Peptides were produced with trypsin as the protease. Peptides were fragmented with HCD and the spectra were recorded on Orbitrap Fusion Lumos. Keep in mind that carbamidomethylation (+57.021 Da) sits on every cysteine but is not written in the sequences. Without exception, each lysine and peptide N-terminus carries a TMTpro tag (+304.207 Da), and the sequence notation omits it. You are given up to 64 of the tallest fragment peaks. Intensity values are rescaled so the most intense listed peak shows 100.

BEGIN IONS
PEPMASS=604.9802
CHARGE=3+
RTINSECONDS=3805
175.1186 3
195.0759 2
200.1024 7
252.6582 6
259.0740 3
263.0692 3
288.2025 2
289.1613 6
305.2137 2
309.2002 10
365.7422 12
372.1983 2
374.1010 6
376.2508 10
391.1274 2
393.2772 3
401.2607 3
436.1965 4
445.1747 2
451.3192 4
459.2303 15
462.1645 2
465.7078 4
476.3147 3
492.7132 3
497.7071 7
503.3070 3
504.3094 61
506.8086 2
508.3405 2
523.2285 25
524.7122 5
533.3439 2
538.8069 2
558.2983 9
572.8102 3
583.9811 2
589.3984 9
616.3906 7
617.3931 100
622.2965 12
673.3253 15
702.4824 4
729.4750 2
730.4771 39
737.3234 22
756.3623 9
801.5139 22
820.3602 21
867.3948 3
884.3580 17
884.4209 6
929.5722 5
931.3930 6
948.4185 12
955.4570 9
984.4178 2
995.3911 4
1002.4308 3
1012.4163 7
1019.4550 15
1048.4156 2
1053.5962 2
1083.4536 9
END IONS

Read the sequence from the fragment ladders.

The neutral mass calculated from the precursor m/z 604.9802 and charge 3+ is 1811.919 Da.

y ions read from the C-terminal end; the starting point is water plus a proton (19.018):
y1 175.1186: +156.1008 = R
y? 289.1613: +114.0427 = a mass that would fit N, or G + G
y? 436.1965: +147.0352 = M(+15.99)
y? 523.2285: +87.0320 = S
y? 622.2965: +99.0680 = V
y? 737.3234: +115.0269 = D
y? 884.3580: +147.0346 = M(+15.99)
y? 1012.4163: +128.0583 = Q
y? 1083.4536: +71.0373 = A
What remains between the final y ion and the whole peptide (MH+)? 729.47 = residues left unassigned

We read the b series from the N-terminus, starting from a proton (1.007):
b1 376.2508: +375.2435 = A with the terminal +304.21
b2 504.3094: +128.0586 = Q
b3 617.3931: +113.0837 = L/I
b4 730.4771: +113.0840 = L/I
b5 801.5139: +71.0368 = A
b6 929.5722: +128.0583 = Q

Combined: AQLLAQM(ox)DVSM(ox)<114.0427>R. These steps give only the mass of each gap. L stands for leucine or isoleucine, which have the same mass.

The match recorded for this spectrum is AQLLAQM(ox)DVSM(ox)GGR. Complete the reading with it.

114.0427: GG, 114.043 by calculation
Whole peptide: calculated 1811.919 Da, measured 1811.919.

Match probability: 0.99
Identified fragments:
175.1186 → y1
200.1024 → int. AQ
263.0692 → int. M(ox)D
289.1613 → y3
305.2137 → whole tag
372.1983 → y4-64
376.2508 → b1
391.1274 → int. QM(ox)D
436.1965 → y4
459.2303 → y5-64
462.1645 → int. AQM(ox)D
476.3147 → a2
497.7071 → y9-18^2
504.3094 → b2
523.2285 → y5
558.2983 → y6-64
589.3984 → a3
617.3931 → b3
622.2965 → y6
673.3253 → y7-64
702.4824 → a4
730.4771 → b4
737.3234 → y7
801.5139 → b5
820.3602 → y8-64
884.3580 → y8
929.5722 → b6
948.4185 → y9-64
995.3911 → y9-17
1012.4163 → y9
1019.4550 → y10-64
1083.4536 → y10